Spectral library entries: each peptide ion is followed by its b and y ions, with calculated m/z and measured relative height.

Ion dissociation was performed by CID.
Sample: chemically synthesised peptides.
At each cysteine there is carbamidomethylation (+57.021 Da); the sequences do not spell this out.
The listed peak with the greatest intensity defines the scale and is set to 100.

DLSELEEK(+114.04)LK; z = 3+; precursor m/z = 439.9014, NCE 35
> 545.293 [100] (y8^2+)
> 229.118 [16] (b2)
> 631.377 [9] (y4)
> 502.335 [6] (y3)
> 501.777 [5] (y7^2+)
> 601.835 [5] (y9^2+)
> 260.197 [4] (y2)
> 316.150 [3] (b3)
> 380.714 [3] (y5^2+)
> 558.277 [3] (b5)
> 529.754 [2] (b8^2+)
> 760.420 [2] (y5)
> 873.504 [2] (y6)
> 147.113 [1] (y1)

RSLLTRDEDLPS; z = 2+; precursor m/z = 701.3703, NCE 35
> 543.781 [100] (b9^2+)
> 421.746 [17] (b7^2+)
> 600.323 [13] (b10^2+)
> 486.267 [6] (b8^2+)
> 648.849 [5] (b11^2+)
> 1245.632 [2] (y11)
> 364.232 [1] (b6^2+)
> 470.309 [1] (b4)
> 571.356 [1] (b5)
> 842.484 [1] (b7)
> 1086.554 [1] (b9)

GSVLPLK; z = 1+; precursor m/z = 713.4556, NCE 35
> 357.250 [100] (y3)
> 470.334 [13] (y4)
> 567.350 [8] (b6)
> 454.266 [5] (b5)
> 244.129 [4] (b3)
> 569.402 [4] (y5)
> 260.197 [3] (y2)

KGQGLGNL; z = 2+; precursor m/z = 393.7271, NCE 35
> 371.204 [100] (b4)
> 655.352 [54] (b7)
> 484.288 [49] (b5)
> 303.166 [34] (y3)
> 473.272 [18] (y5)
> 314.182 [16] (b3)
> 132.102 [13] (y1)
> 328.180 [11] (b7^2+)
> 541.309 [10] (b6)
> 246.145 [7] (y2)
> 416.250 [3] (y4)
> 186.124 [2] (b2)
> 601.330 [2] (y6)

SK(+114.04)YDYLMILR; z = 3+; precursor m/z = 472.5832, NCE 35
> 532.328 [100] (y4)
> 442.711 [74] (b6^2+)
> 401.287 [57] (y3)
> 771.331 [30] (b5)
> 266.667 [28] (y4^2+)
> 508.231 [27] (b7^2+)
> 288.203 [22] (y2)
> 884.415 [22] (b6)
> 564.773 [19] (b8^2+)
> 323.209 [16] (y5^2+)
> 386.169 [10] (b5^2+)
> 645.412 [9] (y5)
> 543.786 [5] (y8^2+)
> 621.315 [5] (b9^2+)
> 201.147 [4] (y3^2+)
> 462.255 [4] (y7^2+)
> 175.119 [3] (y1)
> 330.177 [3] (b2)
> 608.267 [3] (b4)
> 1015.455 [3] (b7)
> 493.241 [2] (b3)
> 247.124 [1] (b3^2+)
> 404.741 [1] (y6^2+)

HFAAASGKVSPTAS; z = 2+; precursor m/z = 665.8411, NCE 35
> 1046.548 [100] (y12)
> 561.288 [96] (y6)
> 613.320 [78] (b13^2+)
> 577.801 [71] (b12^2+)
> 285.135 [53] (b2)
> 462.219 [46] (y5)
> 975.511 [43] (y11)
> 833.436 [38] (y9)
> 956.495 [32] (b10)
> 498.246 [30] (b5)
> 904.473 [29] (y10)
> 585.278 [23] (b6)
> 746.404 [21] (y8)
> 869.463 [21] (b9)
> 1193.616 [20] (y13)
> 375.187 [19] (y4)
> 427.209 [18] (b4)
> 642.299 [16] (b7)
> 356.172 [10] (b3)
> 770.394 [7] (b8)
> 597.312 [6] (y13^2+)
> 435.235 [5] (b9^2+)
> 488.259 [4] (y11^2+)
> 527.277 [4] (b11^2+)
> 417.222 [3] (y9^2+)
> 478.751 [3] (b10^2+)
> 523.777 [3] (y12^2+)
> 689.383 [3] (y7)
> 321.653 [2] (b7^2+)

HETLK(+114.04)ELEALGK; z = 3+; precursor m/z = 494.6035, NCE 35
> 630.382 [100] (y6)
> 517.298 [75] (y5)
> 759.425 [72] (y7)
> 483.256 [71] (b7^2+)
> 362.193 [57] (b5^2+)
> 481.241 [54] (b4)
> 388.255 [41] (y4)
> 426.714 [29] (b6^2+)
> 267.109 [24] (b2)
> 204.134 [20] (y2)
> 547.777 [19] (b8^2+)
> 639.838 [17] (b10^2+)
> 317.218 [15] (y3)
> 583.296 [14] (b9^2+)
> 368.156 [12] (b3)
> 608.351 [11] (y10^2+)
> 501.285 [10] (y8^2+)
> 723.378 [10] (b5)
> 668.349 [9] (b11^2+)
> 315.695 [7] (y6^2+)
> 672.872 [7] (y11^2+)
> 557.827 [6] (y9^2+)
> 852.421 [4] (b6)
> 147.113 [3] (y1)
> 380.216 [3] (y7^2+)
> 259.153 [2] (y5^2+)
> 241.124 [1] (b4^2+)
> 965.505 [1] (b7)

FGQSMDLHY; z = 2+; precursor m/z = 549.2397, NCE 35
> 765.324 [100] (y6)
> 458.703 [70] (b8^2+)
> 678.292 [39] (y5)
> 432.224 [36] (y3)
> 447.195 [34] (y7^2+)
> 333.156 [33] (b3)
> 916.398 [29] (b8)
> 319.140 [25] (y2)
> 182.081 [23] (y1)
> 950.404 [22] (y8)
> 666.255 [19] (b6)
> 420.188 [14] (b4)
> 205.097 [12] (b2)
> 893.382 [10] (y7)
> 475.705 [8] (y8^2+)
> 339.649 [5] (y5^2+)
> 779.339 [5] (b7)
> 383.165 [2] (y6^2+)

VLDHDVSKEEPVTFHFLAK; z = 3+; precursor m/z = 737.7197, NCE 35
> 530.303 [100] (y9^2+)
> 1059.599 [100] (y9)
> 863.477 [68] (y7)
> 576.780 [60] (b10^2+)
> 1033.023 [57] (b18^2+)
> 1000.000 [56] (y17^2+)
> 873.957 [44] (y15^2+)
> 1152.553 [43] (b10)
> 679.341 [38] (b6)
> 997.505 [37] (b17^2+)
> 942.486 [35] (y16^2+)
> 674.841 [31] (b12^2+)
> 580.273 [29] (b5)
> 816.443 [27] (y14^2+)
> 762.430 [26] (y6)
> 962.546 [26] (y8)
> 615.361 [25] (y5)
> 766.373 [22] (b7)
> 659.346 [21] (y11^2+)
> 894.468 [20] (b8)
> 940.963 [19] (b16^2+)
> 625.307 [18] (b11^2+)
> 867.428 [16] (b15^2+)
> 725.365 [15] (b13^2+)
> 723.393 [14] (y12^2+)
> 478.302 [13] (y4)
> 512.259 [11] (b9^2+)
> 798.899 [11] (b14^2+)
> 465.246 [10] (b4)
> 594.824 [10] (y10^2+)
> 1188.641 [10] (y10)
> 432.242 [9] (y7^2+)
> 1023.511 [9] (b9)
> 331.234 [8] (y3)
> 328.187 [7] (b3)
> 447.738 [6] (b8^2+)
> 1317.684 [5] (y11)
> 218.150 [4] (y2)
> 381.719 [4] (y6^2+)
> 481.777 [4] (y8^2+)
> 1056.542 [4] (y18^2+)
> 383.690 [3] (b7^2+)
> 340.174 [2] (b6^2+)
> 1249.606 [2] (b11)
> 1348.674 [2] (b12)
> 213.160 [1] (b2)